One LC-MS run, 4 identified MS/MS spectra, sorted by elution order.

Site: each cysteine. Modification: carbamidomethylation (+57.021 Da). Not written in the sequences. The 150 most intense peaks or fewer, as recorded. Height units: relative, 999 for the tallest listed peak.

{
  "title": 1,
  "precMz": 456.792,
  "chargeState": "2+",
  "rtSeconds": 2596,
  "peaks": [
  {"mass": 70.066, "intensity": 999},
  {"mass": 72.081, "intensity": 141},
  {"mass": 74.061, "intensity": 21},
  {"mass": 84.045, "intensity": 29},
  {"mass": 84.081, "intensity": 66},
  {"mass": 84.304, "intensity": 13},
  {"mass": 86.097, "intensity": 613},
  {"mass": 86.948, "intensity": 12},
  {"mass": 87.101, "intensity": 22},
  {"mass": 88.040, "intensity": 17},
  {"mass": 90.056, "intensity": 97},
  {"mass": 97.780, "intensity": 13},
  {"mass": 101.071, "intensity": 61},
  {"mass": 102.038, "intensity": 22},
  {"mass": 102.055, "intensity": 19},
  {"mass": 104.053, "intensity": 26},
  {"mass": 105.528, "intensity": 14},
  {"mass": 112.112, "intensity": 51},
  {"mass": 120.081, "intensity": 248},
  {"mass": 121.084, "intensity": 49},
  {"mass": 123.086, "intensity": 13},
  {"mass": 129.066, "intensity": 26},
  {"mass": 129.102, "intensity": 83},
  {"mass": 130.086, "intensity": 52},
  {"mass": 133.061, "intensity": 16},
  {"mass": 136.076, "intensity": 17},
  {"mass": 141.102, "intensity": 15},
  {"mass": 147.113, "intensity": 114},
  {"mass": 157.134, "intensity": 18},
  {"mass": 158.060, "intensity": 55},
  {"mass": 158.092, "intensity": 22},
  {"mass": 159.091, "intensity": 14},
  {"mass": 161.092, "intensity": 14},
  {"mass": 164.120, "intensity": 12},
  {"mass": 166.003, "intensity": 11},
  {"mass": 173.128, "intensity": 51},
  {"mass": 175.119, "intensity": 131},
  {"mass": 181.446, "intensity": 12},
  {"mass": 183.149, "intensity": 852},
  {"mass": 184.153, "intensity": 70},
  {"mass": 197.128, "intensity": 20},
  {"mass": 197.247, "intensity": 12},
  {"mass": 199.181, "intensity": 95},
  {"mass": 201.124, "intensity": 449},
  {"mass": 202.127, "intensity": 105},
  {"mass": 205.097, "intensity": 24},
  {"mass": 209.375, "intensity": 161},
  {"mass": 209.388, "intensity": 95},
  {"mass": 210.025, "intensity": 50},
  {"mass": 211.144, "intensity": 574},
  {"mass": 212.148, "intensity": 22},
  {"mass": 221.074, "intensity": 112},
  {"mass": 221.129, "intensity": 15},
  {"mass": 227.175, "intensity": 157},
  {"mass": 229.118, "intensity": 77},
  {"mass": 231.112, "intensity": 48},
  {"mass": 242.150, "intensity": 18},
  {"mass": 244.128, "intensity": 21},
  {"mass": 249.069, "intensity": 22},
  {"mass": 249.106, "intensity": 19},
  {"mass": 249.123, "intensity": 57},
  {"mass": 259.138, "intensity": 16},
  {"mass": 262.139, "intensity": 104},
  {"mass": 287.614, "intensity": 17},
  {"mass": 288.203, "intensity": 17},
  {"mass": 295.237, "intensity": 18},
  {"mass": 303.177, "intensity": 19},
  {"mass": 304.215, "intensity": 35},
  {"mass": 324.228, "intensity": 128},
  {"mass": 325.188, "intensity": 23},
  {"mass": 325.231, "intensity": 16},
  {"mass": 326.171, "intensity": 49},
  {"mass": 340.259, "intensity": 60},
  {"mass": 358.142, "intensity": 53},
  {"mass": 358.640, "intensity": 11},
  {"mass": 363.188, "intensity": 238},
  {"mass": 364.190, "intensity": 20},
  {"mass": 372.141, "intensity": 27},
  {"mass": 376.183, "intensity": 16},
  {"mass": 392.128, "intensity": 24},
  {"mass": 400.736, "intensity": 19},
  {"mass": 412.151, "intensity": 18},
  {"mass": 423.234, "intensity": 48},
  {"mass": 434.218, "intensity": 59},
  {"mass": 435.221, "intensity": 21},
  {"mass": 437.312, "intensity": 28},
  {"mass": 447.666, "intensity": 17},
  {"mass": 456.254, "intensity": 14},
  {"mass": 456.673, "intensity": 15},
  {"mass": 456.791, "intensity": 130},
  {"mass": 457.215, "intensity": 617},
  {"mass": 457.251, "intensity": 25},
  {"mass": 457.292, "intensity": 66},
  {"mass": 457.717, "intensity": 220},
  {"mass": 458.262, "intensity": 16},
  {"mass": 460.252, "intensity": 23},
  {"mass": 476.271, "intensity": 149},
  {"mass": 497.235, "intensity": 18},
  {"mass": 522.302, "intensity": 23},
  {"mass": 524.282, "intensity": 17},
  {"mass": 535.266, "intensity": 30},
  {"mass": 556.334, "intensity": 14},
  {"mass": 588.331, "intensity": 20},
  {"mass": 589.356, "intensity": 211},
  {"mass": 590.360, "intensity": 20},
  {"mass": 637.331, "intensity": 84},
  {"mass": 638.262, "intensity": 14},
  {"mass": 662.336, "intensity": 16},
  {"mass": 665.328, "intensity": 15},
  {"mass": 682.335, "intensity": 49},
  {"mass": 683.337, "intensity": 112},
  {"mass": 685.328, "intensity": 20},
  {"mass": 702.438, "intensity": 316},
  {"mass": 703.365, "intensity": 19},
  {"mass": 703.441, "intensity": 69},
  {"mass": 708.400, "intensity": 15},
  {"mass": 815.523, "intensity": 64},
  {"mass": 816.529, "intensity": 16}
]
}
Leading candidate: PLILITDK
Probability: 99%
Modifications: none
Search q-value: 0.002
Assignments:
immonium P	70.066
a(2)	183.149
immonium L/I	86.097
b(2)	211.144
y(6)	702.438
y(3)	363.188
y(5)	589.356
int(LI)	227.175
y(4)	476.271
prec²⁺	456.791
b(3)	324.228
y(1)	147.113
y(2)	262.139
int(LI-CO)	199.181
y(1)-H2O	129.102
a(2) isotope	184.153
y(6) isotope	703.441
immonium K-NH3	84.081
prec²⁺ isotope	457.292
y(7)	815.523
int(LIL)	340.259
y(1)-NH3	130.086
b(4)	437.312
immonium L/I isotope	87.101
b(2) isotope	212.148
immonium T	74.061
y(2)-H2O	244.128
y(3) isotope	364.190
y(5) isotope	590.360
immonium D	88.040
b(3) isotope	325.231
y(7) isotope	816.529
y(4)-H2O	458.262

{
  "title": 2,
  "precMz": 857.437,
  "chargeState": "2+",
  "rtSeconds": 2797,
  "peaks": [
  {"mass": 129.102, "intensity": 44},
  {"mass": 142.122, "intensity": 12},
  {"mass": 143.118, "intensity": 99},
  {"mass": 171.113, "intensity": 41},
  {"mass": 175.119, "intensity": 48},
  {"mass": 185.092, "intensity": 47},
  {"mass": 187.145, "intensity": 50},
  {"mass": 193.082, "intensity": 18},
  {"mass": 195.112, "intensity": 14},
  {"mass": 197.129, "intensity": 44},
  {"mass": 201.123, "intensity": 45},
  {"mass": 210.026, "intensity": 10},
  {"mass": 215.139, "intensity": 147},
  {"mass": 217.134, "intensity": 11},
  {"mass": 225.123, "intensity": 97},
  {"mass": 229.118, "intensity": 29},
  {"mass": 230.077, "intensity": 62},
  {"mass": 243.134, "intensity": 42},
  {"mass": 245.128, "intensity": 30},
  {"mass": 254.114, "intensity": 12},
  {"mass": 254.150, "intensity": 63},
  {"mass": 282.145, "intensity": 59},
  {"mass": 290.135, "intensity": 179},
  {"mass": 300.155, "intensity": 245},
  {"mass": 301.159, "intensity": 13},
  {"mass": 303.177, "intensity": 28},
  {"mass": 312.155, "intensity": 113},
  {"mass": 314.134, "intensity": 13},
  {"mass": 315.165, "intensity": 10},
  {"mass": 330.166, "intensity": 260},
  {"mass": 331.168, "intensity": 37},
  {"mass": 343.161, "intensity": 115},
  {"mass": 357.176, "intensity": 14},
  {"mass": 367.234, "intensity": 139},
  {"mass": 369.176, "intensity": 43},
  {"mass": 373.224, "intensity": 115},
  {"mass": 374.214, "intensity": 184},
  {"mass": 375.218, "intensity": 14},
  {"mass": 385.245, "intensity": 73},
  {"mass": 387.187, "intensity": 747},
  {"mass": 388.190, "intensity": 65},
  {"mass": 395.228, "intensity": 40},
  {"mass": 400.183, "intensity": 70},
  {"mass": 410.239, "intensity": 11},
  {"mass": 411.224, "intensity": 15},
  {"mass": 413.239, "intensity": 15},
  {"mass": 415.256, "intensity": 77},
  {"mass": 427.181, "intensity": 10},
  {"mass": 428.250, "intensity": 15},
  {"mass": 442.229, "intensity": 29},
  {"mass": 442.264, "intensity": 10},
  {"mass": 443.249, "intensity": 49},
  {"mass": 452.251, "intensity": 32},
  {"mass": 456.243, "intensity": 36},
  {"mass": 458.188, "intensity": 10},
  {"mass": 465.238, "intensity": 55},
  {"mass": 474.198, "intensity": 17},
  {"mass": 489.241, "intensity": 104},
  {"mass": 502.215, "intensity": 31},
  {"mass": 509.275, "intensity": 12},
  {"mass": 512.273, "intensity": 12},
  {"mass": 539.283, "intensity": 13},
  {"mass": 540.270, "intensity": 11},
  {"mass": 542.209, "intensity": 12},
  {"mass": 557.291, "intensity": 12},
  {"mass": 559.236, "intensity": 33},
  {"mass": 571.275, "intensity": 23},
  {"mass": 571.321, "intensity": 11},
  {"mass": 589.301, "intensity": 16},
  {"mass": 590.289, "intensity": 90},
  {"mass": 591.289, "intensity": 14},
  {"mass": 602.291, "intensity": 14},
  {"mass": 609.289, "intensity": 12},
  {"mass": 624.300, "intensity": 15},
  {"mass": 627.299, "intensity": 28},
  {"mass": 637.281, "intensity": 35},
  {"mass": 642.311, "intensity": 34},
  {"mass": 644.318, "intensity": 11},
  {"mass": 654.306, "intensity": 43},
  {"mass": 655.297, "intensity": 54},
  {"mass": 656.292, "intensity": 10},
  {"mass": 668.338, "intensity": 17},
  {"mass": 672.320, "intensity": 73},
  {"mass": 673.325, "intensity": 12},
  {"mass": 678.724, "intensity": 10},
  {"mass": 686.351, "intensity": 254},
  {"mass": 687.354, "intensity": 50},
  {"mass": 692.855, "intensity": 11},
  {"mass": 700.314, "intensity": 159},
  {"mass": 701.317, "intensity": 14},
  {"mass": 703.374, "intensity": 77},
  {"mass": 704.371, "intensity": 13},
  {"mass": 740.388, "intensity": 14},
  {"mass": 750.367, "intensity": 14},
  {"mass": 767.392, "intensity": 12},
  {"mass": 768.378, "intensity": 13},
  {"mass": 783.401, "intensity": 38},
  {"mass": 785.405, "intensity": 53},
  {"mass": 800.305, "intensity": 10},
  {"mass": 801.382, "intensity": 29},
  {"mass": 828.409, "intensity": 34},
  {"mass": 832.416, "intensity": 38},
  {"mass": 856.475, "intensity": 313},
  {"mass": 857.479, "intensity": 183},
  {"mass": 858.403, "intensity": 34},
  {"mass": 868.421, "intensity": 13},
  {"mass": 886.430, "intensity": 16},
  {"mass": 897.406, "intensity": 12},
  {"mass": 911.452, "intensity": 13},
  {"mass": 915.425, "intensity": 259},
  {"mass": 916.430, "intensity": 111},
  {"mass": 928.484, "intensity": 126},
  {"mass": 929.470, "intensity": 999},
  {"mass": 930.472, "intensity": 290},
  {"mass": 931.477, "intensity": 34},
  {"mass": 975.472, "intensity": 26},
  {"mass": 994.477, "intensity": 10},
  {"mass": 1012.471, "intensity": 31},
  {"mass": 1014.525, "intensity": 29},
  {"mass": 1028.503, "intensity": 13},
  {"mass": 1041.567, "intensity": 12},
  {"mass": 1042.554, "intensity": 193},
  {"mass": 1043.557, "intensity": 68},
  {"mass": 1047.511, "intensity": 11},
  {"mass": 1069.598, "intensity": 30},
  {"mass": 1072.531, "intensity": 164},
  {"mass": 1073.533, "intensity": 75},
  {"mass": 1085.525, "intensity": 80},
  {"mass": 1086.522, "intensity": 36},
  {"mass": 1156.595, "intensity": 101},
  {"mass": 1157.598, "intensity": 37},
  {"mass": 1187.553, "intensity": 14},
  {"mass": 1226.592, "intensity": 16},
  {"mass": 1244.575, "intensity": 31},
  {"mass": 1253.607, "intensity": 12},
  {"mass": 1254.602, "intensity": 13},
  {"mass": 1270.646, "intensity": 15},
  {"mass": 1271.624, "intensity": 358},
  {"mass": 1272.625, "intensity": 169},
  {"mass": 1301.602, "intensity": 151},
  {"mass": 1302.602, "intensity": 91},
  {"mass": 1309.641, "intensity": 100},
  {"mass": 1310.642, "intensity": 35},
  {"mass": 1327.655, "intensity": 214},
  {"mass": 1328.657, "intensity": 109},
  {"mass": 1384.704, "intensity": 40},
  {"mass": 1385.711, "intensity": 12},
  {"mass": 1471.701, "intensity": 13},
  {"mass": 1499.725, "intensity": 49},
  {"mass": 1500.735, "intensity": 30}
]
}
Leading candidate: ITDLN(deam)NLPELTN(deam)AQR
Probability: 95%
Modifications: deamidation on N5 and deamidation on N12
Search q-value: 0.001
Assignments:
y(8)	929.470
y(11)	1271.624
y(8) isotope	930.472
b(3)	330.166
y(6)-NH3	686.351
y(9)	1042.554
y(3)	374.214
y(11) isotope	1272.625
b(2)	215.139
int(LN(deam)N)	343.161
b(3)-H2O	312.155
y(4)	489.241
y(10)	1156.595
int(EL-H2O)	225.123
y(5)	590.289
a(4)	415.256
y(6)	703.374
b(6)	672.320
y(9) isotope	1043.557
int(N(deam)N)	230.077
y(8)²⁺	465.238
b(6)-NH3	655.297
b(7)	785.405
y(6)-NH3 isotope	687.354
a(2)	187.145
b(4)	443.249
y(13)	1499.725
y(1)	175.119
int(DL-CO)	201.123
b(2)-H2O	197.129
b(6)-H2O	654.306
int(EL)	243.134
y(12)	1384.704
y(7)	832.416
y(10) isotope	1157.598
b(3) isotope	331.168
int(LN(deam)NL)	456.243
y(8) 2nd isotope	931.477
y(13) isotope	1500.735
int(DL)	229.118
y(2)	303.177
int(PELTN(deam)A)	627.299
y(13)²⁺	750.367
y(5) isotope	591.289
y(3) isotope	375.218
y(8)-H2O	911.452
b(7)-NH3	768.378
y(11)-NH3	1254.602
b(6) isotope	673.325
b(7)-H2O	767.392
y(11)-H2O	1253.607
y(12) isotope	1385.711
b(5)-H2O	540.270
y(12)²⁺	692.855
b(9)-NH3	994.477
int(DLN(deam)N)	458.188

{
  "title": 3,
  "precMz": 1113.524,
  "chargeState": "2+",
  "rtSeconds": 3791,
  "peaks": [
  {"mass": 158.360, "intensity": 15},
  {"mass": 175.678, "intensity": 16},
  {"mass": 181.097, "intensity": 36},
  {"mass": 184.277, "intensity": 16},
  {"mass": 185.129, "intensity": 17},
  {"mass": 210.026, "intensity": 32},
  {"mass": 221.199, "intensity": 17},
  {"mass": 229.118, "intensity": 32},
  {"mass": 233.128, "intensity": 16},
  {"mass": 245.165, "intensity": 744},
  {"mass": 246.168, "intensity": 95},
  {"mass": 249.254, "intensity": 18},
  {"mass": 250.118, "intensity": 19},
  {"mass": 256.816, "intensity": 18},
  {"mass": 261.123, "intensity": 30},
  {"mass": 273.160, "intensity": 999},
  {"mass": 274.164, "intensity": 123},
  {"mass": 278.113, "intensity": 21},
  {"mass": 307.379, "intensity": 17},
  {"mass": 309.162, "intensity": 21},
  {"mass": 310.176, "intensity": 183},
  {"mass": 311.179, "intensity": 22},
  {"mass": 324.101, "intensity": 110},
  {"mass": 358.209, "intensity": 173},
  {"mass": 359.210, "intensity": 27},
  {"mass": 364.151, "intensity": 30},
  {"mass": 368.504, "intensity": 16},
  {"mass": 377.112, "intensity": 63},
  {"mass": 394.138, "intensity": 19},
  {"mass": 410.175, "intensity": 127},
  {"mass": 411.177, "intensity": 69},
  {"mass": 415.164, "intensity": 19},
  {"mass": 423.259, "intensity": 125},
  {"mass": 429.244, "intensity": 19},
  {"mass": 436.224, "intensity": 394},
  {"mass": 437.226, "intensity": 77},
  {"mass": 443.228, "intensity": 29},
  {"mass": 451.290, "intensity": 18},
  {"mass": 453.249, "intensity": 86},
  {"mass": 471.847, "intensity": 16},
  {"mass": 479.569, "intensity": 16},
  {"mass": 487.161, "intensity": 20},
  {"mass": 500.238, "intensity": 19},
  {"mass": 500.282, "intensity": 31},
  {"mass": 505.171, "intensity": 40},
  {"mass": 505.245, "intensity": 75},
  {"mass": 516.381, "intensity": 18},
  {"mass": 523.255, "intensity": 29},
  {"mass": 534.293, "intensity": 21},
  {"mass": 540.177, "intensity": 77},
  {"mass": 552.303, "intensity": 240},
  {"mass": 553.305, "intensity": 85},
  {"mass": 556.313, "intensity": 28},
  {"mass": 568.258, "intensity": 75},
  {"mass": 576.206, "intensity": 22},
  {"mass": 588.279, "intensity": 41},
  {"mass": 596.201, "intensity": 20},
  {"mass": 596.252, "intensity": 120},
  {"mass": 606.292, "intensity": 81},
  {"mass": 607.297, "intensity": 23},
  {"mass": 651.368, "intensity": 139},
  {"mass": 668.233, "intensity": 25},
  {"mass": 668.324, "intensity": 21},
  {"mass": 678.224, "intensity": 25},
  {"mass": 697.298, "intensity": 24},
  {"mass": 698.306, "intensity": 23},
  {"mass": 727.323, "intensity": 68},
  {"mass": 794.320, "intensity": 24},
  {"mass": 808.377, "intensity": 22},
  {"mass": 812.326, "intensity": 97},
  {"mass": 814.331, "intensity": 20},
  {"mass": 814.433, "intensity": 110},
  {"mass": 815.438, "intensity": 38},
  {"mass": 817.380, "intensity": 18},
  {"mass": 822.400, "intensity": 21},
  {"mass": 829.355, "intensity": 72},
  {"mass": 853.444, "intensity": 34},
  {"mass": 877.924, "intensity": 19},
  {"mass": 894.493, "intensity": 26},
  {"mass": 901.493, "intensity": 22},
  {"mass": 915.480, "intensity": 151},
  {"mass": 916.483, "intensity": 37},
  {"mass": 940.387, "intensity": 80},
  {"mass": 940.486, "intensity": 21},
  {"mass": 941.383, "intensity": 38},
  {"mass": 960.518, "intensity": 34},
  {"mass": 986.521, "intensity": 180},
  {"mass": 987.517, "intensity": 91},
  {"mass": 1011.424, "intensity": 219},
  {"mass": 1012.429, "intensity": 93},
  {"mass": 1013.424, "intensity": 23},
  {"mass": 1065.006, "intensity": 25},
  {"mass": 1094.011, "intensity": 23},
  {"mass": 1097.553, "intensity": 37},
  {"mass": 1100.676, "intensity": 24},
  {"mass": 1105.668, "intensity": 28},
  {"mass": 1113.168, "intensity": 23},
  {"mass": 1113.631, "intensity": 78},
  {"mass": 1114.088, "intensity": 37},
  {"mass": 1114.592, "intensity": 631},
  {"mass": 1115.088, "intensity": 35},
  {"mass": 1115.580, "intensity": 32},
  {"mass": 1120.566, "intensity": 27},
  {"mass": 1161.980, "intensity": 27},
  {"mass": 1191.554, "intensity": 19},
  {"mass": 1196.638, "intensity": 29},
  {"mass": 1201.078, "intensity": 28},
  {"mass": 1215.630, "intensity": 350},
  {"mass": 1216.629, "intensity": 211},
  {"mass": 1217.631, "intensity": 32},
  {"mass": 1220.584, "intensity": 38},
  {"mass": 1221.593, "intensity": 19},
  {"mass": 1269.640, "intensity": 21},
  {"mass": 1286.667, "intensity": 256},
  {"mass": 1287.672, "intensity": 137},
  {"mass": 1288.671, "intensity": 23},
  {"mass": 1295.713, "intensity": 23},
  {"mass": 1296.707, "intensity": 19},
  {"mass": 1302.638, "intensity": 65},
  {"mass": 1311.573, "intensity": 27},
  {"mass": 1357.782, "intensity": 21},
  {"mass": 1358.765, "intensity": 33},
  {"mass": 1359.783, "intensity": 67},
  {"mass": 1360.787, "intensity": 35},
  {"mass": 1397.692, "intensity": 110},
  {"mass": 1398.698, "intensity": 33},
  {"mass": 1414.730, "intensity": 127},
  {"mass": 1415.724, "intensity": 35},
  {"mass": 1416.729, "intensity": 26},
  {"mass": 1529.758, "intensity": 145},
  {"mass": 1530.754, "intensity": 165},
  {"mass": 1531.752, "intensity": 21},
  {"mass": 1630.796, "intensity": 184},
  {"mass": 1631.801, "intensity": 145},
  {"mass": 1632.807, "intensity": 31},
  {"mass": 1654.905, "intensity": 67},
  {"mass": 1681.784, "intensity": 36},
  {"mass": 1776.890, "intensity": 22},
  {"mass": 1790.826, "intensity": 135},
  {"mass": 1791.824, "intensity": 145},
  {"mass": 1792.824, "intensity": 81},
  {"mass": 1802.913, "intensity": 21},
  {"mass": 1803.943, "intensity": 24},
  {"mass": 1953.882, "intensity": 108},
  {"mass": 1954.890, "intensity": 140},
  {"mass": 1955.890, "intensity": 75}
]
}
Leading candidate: (+26)-VFYCTDQATQATYVELYK
Probability: 90%
Modifications: an acetaldehyde adduct on the N-terminus
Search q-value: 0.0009
Assignments:
b(2)	273.160
a(2)	245.165
b(3)	436.224
y(10)	1215.630
y(11)	1286.667
y(4)	552.303
b(8)	1011.424
y(10) isotope	1216.629
y(14)	1630.796
y(2)	310.176
y(8)	986.521
y(13) isotope	1530.754
y(7)	915.480
y(15) isotope	1791.824
y(14) isotope	1631.801
y(13)	1529.758
y(16) isotope	1954.890
y(5)	651.368
y(11) isotope	1287.672
y(15)	1790.826
y(12)	1414.730
y(3)	423.259
b(2) isotope	274.164
b(4)	596.252
int(YC)	324.101
y(6)	814.433
y(12)-NH3	1397.692
y(16)	1953.882
b(6)	812.326
a(2) isotope	246.168
b(8) isotope	1012.429
y(8) isotope	987.517
y(4) isotope	553.305
y(15) 2nd isotope	1792.824
b(7)	940.387
b(3) isotope	437.226
int(YCTD)	540.177
a(4)	568.258
y(16) 2nd isotope	1955.890
int(CTD)	377.112
int(CTDQ)	505.171
y(6) isotope	815.438
b(7) isotope	941.383
y(9)-NH3	1097.553
y(7) isotope	916.483
y(12) isotope	1415.724
y(12)-NH3 isotope	1398.698
int(VE)	229.118
y(10) 2nd isotope	1217.631
y(14) 2nd isotope	1632.807
b(11)	1311.573
y(12) 2nd isotope	1416.729
b(6)-H2O	794.320
b(5)	697.298
y(11) 2nd isotope	1288.671
b(8) 2nd isotope	1013.424
y(2) isotope	311.179
y(4)-H2O	534.293
y(11)-NH3	1269.640
y(13) 2nd isotope	1531.752

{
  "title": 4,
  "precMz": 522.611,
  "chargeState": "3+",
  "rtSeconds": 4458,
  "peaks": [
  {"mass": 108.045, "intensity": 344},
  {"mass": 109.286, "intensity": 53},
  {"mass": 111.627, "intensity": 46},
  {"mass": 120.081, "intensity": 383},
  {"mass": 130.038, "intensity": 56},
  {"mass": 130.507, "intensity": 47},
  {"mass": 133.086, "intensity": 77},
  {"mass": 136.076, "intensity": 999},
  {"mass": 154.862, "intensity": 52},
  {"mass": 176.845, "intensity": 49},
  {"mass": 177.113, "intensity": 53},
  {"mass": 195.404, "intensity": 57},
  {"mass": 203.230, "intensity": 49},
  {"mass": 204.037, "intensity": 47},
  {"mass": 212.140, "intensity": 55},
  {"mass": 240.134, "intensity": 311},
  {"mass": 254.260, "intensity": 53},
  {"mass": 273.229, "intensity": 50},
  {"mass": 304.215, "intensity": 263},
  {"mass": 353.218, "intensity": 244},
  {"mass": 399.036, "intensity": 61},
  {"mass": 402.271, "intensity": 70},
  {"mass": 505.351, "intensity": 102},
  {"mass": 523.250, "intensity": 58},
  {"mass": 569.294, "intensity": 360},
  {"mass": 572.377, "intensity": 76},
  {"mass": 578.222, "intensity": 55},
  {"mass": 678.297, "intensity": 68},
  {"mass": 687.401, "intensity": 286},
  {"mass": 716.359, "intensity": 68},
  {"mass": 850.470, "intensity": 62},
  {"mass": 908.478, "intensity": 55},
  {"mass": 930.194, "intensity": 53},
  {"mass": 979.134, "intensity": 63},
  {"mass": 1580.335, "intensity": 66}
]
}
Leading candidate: (+26)-VNLTDFYDAVLAAK
Probability: 90%
Modifications: an acetaldehyde adduct on the N-terminus
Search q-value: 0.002
Assignments:
immonium Y	136.076
immonium F	120.081
b(5)	569.294
b(2)	240.134
y(7)	687.401
b(3)	353.218
y(6)	572.377
y(4)	402.271
b(6)	716.359
y(8)	850.470
a(2)	212.140

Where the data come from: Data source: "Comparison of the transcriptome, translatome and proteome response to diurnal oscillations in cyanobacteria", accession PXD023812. Organism of origin: Synechocystis sp. PCC 6803 substr. GT-I. Recorded for this sample: strain: PCC 6803 substrain GT-I; material: cells; medium: BG-11; setting: turbidostat photobioreactor, artificial day-night light regime, 7% CO2. Proteolytic enzyme: trypsin. Fragment spectra were generated by HCD and measured on Q Exactive HF.